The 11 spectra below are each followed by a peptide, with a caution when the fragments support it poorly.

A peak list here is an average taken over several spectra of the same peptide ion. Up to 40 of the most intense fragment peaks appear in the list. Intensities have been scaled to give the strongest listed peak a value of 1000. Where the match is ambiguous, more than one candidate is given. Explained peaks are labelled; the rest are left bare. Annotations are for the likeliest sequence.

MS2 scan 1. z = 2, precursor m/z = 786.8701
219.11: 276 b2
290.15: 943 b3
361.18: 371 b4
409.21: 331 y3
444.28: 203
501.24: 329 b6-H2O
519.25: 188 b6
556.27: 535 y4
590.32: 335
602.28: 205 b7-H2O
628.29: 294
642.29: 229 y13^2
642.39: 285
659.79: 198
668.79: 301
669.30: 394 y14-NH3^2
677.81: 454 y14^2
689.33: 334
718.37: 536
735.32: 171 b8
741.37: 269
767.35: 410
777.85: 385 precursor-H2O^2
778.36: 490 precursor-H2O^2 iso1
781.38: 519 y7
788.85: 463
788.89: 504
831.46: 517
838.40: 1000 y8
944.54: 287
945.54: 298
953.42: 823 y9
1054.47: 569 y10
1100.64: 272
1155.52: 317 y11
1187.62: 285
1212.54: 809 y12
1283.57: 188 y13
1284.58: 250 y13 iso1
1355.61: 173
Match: AFAAGTTDGPGAFDFK, very high, 99%
Chemical formula: C72H101N17O23; Backbone bonds with an ion: 10 of 15

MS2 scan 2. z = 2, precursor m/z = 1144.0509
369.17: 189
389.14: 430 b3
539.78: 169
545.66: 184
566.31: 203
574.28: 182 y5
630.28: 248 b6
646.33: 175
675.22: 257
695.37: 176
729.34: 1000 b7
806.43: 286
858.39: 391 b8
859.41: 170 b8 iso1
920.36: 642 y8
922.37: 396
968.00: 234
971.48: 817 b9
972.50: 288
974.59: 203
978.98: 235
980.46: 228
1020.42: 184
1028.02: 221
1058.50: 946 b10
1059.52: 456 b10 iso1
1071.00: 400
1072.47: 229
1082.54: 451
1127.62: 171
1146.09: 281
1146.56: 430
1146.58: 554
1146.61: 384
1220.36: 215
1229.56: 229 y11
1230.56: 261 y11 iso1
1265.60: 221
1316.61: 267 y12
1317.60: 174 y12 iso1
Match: DLC(cam)ALGVELSPLVC(cam)EGEAQVQ, high, 90%
Chemical formula: C96H159N25O35S2; Backbone bonds with an ion: 8 of 20

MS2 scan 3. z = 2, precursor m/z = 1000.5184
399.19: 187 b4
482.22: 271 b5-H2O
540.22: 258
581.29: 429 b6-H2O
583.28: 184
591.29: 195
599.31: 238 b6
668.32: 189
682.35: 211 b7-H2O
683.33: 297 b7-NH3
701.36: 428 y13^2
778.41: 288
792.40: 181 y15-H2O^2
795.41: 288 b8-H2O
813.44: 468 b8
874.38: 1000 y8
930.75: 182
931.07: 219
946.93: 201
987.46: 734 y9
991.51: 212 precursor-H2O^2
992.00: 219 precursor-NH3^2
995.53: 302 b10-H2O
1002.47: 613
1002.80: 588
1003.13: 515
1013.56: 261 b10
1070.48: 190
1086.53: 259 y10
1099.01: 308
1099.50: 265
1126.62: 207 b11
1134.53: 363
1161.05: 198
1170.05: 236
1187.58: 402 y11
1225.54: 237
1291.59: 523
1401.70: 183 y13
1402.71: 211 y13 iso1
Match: ANNVTVTLTVIPEEADASR, high, 90%
Chemical formula: C84H142N24O32; Backbone bonds with an ion: 6 of 18

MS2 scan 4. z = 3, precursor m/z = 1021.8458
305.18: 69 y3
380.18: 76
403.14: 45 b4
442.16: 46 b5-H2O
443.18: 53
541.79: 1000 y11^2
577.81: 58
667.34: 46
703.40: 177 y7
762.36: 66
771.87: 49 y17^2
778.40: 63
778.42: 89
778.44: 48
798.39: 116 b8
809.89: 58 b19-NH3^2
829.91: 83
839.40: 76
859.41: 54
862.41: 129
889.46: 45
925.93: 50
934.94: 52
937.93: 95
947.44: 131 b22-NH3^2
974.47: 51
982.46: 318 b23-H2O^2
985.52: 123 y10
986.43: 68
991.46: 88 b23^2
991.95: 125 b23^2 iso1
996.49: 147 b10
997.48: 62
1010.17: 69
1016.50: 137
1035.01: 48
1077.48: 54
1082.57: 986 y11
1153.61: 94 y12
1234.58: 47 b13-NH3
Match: (ac)-ASSDGKPLPTPASVGGGGGSSTAPPGQPTTVASK, high, 90%
Chemical formula: C129H211N37O49; Backbone bonds with an ion: 9 of 33

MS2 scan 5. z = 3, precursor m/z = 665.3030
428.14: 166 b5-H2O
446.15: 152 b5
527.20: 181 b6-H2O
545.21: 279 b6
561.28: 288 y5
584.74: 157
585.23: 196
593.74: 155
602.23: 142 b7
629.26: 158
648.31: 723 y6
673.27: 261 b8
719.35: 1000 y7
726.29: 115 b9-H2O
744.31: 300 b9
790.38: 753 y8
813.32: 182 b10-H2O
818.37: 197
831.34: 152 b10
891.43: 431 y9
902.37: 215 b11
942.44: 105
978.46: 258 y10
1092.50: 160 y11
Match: AGSDDVGAASANSTAASGEDLK, very high, 99%
Chemical formula: C78H128N24O37; Backbone bonds with an ion: 13 of 21

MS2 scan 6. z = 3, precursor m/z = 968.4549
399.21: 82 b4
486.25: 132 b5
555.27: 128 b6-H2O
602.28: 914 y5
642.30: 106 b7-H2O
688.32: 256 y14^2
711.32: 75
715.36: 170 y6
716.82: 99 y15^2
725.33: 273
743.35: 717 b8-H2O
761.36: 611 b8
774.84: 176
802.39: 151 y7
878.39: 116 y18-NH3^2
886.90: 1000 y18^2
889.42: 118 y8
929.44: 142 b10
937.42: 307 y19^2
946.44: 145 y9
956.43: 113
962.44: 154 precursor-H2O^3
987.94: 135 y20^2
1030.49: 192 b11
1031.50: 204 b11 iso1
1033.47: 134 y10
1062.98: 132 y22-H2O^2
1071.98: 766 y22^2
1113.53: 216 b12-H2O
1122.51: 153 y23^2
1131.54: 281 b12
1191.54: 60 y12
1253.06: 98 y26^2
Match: ADVLSSSTPATTPQN(deam)GPSGTSGSSLPSQDR, high, 95%
Chemical formula: C117H191N35O51; Backbone bonds with an ion: 16 of 29

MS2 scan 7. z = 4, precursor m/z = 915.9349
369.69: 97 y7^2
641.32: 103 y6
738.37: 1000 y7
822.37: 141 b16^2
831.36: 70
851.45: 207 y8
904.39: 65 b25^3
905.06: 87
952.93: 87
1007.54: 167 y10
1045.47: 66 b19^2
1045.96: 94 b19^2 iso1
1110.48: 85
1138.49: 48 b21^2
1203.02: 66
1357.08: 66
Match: APGETC(cam)HVVIDHGGNVPYWEGQSYGVIPPGENPK, low, 60%

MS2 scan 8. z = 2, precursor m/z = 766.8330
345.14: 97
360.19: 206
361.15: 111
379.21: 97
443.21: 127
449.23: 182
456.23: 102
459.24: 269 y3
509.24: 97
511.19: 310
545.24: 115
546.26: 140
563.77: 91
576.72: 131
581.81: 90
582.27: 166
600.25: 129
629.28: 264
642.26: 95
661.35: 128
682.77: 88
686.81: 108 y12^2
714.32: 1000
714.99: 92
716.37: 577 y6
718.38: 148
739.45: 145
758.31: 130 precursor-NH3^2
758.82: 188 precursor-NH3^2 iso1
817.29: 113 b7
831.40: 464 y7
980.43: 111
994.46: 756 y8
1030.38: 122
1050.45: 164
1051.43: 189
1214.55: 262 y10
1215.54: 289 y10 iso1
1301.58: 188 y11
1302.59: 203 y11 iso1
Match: C(cam)ASGYYDGTVFHR, very high, 99%
Chemical formula: C67H93N19O21S; Backbone bonds with an ion: 7 of 12

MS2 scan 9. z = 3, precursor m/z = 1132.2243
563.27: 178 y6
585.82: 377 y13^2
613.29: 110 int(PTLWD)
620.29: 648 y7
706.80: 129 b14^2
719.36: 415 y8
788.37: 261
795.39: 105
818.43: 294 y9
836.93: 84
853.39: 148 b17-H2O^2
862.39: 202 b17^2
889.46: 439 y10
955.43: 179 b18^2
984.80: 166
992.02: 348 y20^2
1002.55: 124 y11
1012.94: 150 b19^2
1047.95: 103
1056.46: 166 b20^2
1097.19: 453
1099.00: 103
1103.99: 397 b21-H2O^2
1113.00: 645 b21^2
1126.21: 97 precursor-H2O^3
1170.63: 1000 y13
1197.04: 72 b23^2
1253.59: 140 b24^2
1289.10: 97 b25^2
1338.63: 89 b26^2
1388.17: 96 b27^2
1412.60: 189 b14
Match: AC(cam)TALGDHGEESALPTLWDSLPAIAVVGGQSSGK, high, 90%
Chemical formula: C146H232N40O51S; Backbone bonds with an ion: 12 of 33

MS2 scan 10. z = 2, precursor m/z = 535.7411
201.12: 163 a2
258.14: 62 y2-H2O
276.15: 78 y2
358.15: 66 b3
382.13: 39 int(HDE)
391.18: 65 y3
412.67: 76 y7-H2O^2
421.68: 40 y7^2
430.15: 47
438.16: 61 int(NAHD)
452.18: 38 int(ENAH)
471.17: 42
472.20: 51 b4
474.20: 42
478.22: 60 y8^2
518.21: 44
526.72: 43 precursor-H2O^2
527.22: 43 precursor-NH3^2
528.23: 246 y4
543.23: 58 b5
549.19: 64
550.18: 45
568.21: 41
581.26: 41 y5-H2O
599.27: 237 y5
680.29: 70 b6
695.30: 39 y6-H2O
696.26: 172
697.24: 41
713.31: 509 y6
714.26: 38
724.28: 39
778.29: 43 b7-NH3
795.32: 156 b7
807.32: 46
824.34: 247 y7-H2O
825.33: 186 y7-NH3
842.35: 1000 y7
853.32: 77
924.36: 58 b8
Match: DIENAHDEK, very high, 99%
Chemical formula: C43H67N13O19; Backbone bonds with an ion: 8 of 8

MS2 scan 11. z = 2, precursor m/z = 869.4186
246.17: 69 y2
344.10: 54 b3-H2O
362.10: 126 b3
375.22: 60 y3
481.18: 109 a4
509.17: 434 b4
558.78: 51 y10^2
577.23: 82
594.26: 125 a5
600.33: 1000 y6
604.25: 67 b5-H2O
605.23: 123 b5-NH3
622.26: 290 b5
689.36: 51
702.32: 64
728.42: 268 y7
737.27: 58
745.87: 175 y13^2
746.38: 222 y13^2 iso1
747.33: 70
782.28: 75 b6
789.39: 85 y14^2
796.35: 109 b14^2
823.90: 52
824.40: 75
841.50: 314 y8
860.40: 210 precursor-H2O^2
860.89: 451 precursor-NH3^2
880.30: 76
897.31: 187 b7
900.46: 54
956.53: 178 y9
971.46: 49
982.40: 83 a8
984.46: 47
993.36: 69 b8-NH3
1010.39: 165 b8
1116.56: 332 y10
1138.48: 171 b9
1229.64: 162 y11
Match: C(cam)SNFLC(cam)DLKPGAEVK, very high, 99%
Chemical formula: C74H120N20O24S2; Backbone bonds with an ion: 12 of 14

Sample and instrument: The material is from Zea mays. Ions fragmented via CID.